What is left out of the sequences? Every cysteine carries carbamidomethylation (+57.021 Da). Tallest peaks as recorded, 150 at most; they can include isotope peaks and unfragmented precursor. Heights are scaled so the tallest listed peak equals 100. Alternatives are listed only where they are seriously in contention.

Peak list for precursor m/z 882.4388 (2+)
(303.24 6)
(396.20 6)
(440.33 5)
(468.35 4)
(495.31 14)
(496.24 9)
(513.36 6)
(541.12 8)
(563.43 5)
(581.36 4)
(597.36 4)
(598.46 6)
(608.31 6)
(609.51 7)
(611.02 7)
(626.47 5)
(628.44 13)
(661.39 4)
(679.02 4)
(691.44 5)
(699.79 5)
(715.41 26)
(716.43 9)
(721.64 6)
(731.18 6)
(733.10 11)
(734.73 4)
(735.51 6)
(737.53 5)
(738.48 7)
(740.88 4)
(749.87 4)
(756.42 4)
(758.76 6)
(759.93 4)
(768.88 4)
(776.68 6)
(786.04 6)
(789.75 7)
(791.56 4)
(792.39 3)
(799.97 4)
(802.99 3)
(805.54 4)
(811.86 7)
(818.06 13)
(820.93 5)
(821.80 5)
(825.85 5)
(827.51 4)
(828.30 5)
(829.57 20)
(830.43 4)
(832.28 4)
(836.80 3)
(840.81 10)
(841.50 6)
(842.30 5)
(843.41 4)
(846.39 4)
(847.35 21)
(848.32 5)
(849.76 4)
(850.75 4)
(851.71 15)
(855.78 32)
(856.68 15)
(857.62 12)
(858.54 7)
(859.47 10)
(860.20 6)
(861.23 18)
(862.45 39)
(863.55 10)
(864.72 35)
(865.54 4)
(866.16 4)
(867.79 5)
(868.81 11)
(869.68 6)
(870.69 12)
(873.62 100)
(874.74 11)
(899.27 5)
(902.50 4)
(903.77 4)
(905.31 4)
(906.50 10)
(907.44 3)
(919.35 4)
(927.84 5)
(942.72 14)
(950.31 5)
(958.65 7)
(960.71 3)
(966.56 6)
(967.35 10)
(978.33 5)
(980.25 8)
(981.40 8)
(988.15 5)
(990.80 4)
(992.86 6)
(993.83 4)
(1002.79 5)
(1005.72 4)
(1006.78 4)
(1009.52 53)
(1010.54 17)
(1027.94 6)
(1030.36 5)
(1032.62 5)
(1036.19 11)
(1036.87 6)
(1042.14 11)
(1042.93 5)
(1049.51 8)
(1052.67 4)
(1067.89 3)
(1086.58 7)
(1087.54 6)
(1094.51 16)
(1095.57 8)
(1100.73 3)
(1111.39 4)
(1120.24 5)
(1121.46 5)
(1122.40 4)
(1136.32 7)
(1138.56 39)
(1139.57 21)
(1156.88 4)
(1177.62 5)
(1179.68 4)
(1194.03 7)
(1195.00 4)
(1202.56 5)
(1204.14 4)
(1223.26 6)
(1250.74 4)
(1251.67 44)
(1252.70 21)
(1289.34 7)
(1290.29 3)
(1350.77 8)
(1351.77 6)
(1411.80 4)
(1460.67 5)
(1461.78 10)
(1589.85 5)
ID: EGLNVLEFFSSTHGAR (99%)
Modifications: none
Chemical formula: C78H118N22O25
Theoretical neutral mass: 1762.8638 Da
Precursor error: -0.5 ppm
Share of listed intensity explained: 39%
Backbone bonds with an ion: 12 of 15
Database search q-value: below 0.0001
Species: Eubacterium limosum
Measured neutral mass: 1762.863 Da
Residues the ladder does not order: G2-L3, S11-T12, G14-A15
Matched peaks:
303.24  y3
396.20  b4-H2O
440.33  y4
495.31  b5-H2O
513.36  b5
598.46  a6
608.31  b6-H2O
628.44  y6
715.41  y7
716.43  y7+i
733.10  y13(2+)
738.48  b7-NH3
818.06  y15(2+)
862.45  y8
863.55  y8+i
873.62  parent-H2O(2+)
902.50  b8
1009.52  y9
1010.54  y9+i
1032.62  b9-NH3
1049.51  b9
1138.56  y10
1139.57  y10+i
1251.67  y11
1252.70  y11+i
1350.77  y12
1351.77  y12+i
1461.78  b13
1589.85  b15

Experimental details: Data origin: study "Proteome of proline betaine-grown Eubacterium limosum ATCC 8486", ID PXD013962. The sample originates from Eubacterium limosum. Experimental condition: strain: ATCC 8486; material: cells; medium: defined medium with 50 mM proline betaine; treatment: growth substrate proline betaine. The peptides come from proteins digested with trypsin. Run on Orbitrap Fusion. Fragment masses are of low resolution, good to about 0.5 m/z.